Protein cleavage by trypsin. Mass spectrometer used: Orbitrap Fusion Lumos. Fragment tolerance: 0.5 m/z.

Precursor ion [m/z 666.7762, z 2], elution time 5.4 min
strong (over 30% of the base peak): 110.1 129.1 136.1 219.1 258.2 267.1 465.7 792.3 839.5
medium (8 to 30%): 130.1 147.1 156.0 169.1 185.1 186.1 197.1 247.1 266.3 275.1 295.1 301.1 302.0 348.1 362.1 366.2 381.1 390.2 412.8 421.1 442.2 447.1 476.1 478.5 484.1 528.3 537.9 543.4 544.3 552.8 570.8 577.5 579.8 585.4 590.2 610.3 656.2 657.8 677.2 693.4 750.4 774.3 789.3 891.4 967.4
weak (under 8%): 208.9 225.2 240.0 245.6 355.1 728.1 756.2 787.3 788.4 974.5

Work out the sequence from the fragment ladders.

Precursor record: m/z 666.7762 | charge 2+ | neutral mass 1331.538 Da.

y series read C-terminus first; origin at water plus a proton (19.018):
y1 147.1: +128.1 = K/Q
y2 275.1: +128.0 = K/Q
y3 390.2: +115.1 = D
y5 590.2: +200.0 = a gap (could be A + E, or L/I + S, or T + V, in either order)
y6 677.2: +87.0 = S
y7 792.3: +115.1 = D
y8 891.4: +99.1 = V
Step from the last y ion to MH+: 441.1 = a gap, not read here

b ladder as read from the N-terminus, with a proton (1.007) as the base:
b2 295.1: +294.1 = a gap (could be F + F, or F + M(+15.99), or M + Y, or M(+15.99) + M(+15.99), in either order)
b3 442.2: +147.1 = maybe F, or M(+15.99)
b5 656.2: +214.0 = a gap (could be D + V, or L/I + T, in either order)

Sequence with mass gaps: <294.1><147.1>VDS<200.0>D(K/Q)(K/Q).

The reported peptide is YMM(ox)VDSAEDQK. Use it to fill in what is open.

Gap 294.1 -> YM (294.104)
Gap 147.1 -> M(ox) (147.035)
Gap 200.0 -> AE (200.080)
Whole peptide: calculated 1331.537 Da, measured 1331.538.

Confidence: 0.98
Ions assigned: y1-H2O = 129.1, y1 = 147.1, a2 = 267.1, y2 = 275.1, b2 = 295.1, y3 = 390.2, b3 = 442.2, y10(2+) = 585.4, y5 = 590.2, b5 = 656.2, p-H2O(2+) = 657.8, y6 = 677.2, y7-H2O = 774.3, y7 = 792.3, y8 = 891.4